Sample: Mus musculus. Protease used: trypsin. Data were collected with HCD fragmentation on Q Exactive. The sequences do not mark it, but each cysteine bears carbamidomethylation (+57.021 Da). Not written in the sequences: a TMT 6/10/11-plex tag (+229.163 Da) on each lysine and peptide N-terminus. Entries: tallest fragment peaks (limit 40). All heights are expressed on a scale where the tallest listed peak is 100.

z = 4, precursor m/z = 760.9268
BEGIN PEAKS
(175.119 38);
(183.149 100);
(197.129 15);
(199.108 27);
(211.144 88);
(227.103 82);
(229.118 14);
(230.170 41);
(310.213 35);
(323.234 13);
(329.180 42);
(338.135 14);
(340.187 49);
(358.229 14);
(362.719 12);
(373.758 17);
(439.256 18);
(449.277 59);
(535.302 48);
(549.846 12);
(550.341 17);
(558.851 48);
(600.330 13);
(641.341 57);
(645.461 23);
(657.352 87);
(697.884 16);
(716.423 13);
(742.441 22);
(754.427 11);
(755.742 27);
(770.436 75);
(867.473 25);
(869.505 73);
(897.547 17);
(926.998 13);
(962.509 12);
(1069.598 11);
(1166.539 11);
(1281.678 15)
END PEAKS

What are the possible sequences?
QQNGIVPIVEPEILPDGDHDLKR
Confidence: confident
Runners-up: none close

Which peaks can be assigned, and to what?
175.119,y1+
183.149,int(PI-CO)
197.129,int(VP)
199.108,int(EP-CO)
211.144,int(PI)
227.103,int(EP)
229.118,int(VE)
230.170,whole tag
310.213,int(IVP)
323.234,y3++
340.187,int(PEI)
358.229,b1+
439.256,int(PIVE)
449.277,y5++
535.302,y7++
600.330,b3+
641.341,y9++
645.461,y3+
657.352,b4+
697.884,y10++
742.441,a5+
754.427,y11++
770.436,b5+
867.473,y13++
869.505,b6+
897.547,y5+
1069.598,y7+
1281.678,y9+